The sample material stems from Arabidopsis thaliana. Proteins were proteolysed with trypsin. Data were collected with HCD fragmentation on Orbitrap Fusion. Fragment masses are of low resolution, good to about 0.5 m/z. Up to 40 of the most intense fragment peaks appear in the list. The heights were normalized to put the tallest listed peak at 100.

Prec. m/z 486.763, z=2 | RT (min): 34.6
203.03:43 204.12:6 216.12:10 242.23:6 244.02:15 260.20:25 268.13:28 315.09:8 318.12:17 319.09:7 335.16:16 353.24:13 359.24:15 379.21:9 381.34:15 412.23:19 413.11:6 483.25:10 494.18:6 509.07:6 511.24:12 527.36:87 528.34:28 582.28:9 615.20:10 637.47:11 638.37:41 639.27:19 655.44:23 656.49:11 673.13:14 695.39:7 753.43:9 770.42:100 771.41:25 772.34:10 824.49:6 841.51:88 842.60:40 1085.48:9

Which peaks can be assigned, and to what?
{"y2": 260.20, "y3": 359.24, "y4(2+)": 216.12, "y5": 527.36, "y6": 655.44, "y7": 770.42, "y8": 841.51, "b2": 203.03, "b3": 318.12, "y2-18": 242.23, "y6-17": 638.37, "y7-17": 753.43, "y8-17": 824.49, "b7-18": 695.39, "y8-18(2+) or y4-18": 412.23, "y5 isotope": 528.34, "y6-17 isotope": 639.27, "y6 isotope": 656.49, "y7 isotope": 771.41, "y8 isotope": 842.60}

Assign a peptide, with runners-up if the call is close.
MADQPAVLK
Confidence: 99%
Runners-up: -

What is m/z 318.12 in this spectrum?
m/z 318.12 is identified as b3, representing the first 3 residues (MAD), charge 1+.

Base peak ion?
The ion y7 gives the peak at m/z 770.42; it corresponds to the last 7 residues (DQPAVLK), charge 1+.

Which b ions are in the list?
b2 and b3.